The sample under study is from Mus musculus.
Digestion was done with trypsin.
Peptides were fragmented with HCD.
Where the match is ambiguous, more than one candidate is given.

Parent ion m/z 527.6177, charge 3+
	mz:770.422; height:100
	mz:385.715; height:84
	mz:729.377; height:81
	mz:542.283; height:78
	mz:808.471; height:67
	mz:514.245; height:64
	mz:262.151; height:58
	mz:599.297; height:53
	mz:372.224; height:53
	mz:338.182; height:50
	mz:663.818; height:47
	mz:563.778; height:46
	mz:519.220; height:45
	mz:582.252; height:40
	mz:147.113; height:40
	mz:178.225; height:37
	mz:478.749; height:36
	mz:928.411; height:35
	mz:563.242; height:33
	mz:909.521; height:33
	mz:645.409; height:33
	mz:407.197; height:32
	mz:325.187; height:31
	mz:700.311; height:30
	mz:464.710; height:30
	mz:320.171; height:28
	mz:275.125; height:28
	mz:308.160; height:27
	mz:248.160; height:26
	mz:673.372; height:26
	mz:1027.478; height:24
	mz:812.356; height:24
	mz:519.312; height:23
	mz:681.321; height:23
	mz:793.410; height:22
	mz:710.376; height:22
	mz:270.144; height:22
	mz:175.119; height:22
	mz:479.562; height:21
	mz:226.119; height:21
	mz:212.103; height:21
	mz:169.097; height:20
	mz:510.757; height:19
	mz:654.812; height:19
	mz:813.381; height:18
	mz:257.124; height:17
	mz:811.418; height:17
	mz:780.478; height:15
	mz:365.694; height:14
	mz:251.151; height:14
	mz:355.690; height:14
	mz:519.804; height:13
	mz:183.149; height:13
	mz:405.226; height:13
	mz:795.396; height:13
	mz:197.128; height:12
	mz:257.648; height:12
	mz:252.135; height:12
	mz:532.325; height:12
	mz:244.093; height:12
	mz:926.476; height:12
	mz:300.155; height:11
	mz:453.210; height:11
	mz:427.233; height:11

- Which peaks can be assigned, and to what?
  147.113: y_1, 372.224: y_3, 673.372: y_6, 770.422: y_7, 385.715: y_7^2+, 275.125: b_2, 542.283: b_5, 320.171: b_6^2+, 710.376: b_7, 355.690: b_7^2+, 811.418: b_8, 427.233: y_8-H2O^2+, 793.410: b_8-H2O, 252.135: internal-PAT-H2O, 270.144: internal-PAT, 405.226: internal-HGPI

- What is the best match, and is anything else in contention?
  HHGPIPATPGMLPQK 99%

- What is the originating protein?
  Cyclin-T2 (Ccnt2, Q7TQK0), residues 416 to 430.

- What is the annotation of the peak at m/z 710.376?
  m/z 710.376 corresponds to b_7, i.e. the first 7 residues (HHGPIPA), charge 1+.

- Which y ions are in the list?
  y1, y3, y6 and y7.

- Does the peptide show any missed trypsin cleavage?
  Missed sites: 0.